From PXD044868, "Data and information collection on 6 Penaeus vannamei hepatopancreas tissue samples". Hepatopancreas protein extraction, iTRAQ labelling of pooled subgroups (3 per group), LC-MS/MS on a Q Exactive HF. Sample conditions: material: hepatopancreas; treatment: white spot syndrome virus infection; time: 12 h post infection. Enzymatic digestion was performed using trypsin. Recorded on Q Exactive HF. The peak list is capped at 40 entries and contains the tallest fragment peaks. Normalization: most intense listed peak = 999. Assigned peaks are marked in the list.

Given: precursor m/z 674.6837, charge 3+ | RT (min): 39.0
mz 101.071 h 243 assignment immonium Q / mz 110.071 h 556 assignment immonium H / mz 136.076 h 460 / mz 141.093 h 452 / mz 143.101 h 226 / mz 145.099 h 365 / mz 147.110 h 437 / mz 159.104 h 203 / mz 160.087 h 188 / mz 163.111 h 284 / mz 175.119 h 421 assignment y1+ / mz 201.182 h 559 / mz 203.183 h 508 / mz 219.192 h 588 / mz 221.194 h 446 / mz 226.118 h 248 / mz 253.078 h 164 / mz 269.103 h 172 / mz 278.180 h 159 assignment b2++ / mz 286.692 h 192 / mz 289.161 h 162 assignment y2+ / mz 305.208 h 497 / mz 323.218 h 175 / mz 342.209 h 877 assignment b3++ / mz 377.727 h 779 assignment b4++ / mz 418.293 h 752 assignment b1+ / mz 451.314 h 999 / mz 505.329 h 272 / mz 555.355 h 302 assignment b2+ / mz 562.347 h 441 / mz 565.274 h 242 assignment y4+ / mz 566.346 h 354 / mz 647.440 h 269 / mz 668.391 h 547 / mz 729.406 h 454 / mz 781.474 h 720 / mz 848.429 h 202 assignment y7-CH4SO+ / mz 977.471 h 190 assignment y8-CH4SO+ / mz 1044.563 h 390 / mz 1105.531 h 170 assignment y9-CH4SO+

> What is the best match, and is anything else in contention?
  [iTRAQ8plex]-IHQAVQESM[Oxidation]IFENR [99%]

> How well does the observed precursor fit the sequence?
theoretical_mz=674.6842; error=-0.7 ppm.

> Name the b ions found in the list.
b1, b2, b3 and b4.

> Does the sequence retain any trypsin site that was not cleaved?
No missed sites.